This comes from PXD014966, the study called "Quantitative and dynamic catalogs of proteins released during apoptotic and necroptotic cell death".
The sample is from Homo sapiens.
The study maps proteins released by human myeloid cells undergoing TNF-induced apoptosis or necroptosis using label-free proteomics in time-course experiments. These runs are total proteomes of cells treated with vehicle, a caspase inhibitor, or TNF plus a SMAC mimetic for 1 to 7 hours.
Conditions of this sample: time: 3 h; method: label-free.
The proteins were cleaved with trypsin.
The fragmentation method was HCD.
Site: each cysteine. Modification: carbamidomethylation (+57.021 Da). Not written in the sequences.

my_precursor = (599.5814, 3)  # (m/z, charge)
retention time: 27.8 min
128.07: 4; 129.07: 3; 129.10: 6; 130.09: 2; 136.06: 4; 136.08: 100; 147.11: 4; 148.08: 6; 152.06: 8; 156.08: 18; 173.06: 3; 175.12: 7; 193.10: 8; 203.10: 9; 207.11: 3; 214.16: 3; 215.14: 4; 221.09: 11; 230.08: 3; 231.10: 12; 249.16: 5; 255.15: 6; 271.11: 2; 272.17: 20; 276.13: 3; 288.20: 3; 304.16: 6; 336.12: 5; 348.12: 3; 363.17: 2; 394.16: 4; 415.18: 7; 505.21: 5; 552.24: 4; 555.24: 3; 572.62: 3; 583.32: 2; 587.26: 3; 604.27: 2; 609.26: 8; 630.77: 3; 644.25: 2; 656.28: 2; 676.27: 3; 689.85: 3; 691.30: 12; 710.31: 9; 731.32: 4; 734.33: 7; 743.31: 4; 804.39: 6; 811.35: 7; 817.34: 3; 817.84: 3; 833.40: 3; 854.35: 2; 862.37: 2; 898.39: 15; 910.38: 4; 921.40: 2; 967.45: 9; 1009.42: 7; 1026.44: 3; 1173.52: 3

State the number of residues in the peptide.
The peptide is 17 residues long.

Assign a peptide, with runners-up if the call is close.
YGDGGSSFQSTTGHCVH, 0.99

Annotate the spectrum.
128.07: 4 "unknown"; 129.07: 3 "unknown"; 129.10: 6 "unknown"; 130.09: 2 "unknown"; 136.06: 4 "unknown"; 136.08: 100 "imm(Y)"; 147.11: 4 "unknown"; 148.08: 6 "unknown"; 152.06: 8 "unknown"; 156.08: 18 "y1"; 173.06: 3 "internal-GD"; 175.12: 7 "unknown"; 193.10: 8 "a2"; 203.10: 9 "internal-TT"; 207.11: 3 "unknown"; 214.16: 3 "unknown"; 215.14: 4 "unknown"; 221.09: 11 "b2"; 230.08: 3 "internal-GDG"; 231.10: 12 "unknown"; 249.16: 5 "unknown"; 255.15: 6 "y2"; 271.11: 2 "unknown"; 272.17: 20 "unknown"; 276.13: 3 "internal-FQ"; 288.20: 3 "unknown"; 304.16: 6 "unknown"; 336.12: 5 "b3"; 348.12: 3 "unknown"; 363.17: 2 "unknown"; 394.16: 4 "unknown"; 415.18: 7 "y3"; 505.21: 5 "y9-NH3++"; 552.24: 4 "y4"; 555.24: 3 "unknown"; 572.62: 3 "unknown"; 583.32: 2 "unknown"; 587.26: 3 "y10++"; 604.27: 2 "unknown"; 609.26: 8 "y5"; 630.77: 3 "y11++"; 644.25: 2 "unknown"; 656.28: 2 "unknown"; 676.27: 3 "unknown"; 689.85: 3 "unknown"; 691.30: 12 "unknown"; 710.31: 9 "y6"; 731.32: 4 "y14++"; 734.33: 7 "unknown"; 743.31: 4 "unknown"; 804.39: 6 "unknown"; 811.35: 7 "y7"; 817.34: 3 "y16++"; 817.84: 3 "y16++ 13C"; 833.40: 3 "unknown"; 854.35: 2 "unknown"; 862.37: 2 "unknown"; 898.39: 15 "y8"; 910.38: 4 "unknown"; 921.40: 2 "unknown"; 967.45: 9 "unknown"; 1009.42: 7 "y9-NH3"; 1026.44: 3 "y9"; 1173.52: 3 "y10"

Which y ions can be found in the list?
y1, y2, y3, y4, y5, y6, y7, y8, y9, y10, y11, y14 and y16.

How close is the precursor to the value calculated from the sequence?
Taking 599.5813 as the calculated m/z, the error equals +0.2 ppm.

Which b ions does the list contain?
b2 and b3.

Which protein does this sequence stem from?
Heterogeneous nuclear ribonucleoprotein H2 (HNRNPH2, P55795), residues 276 to 292.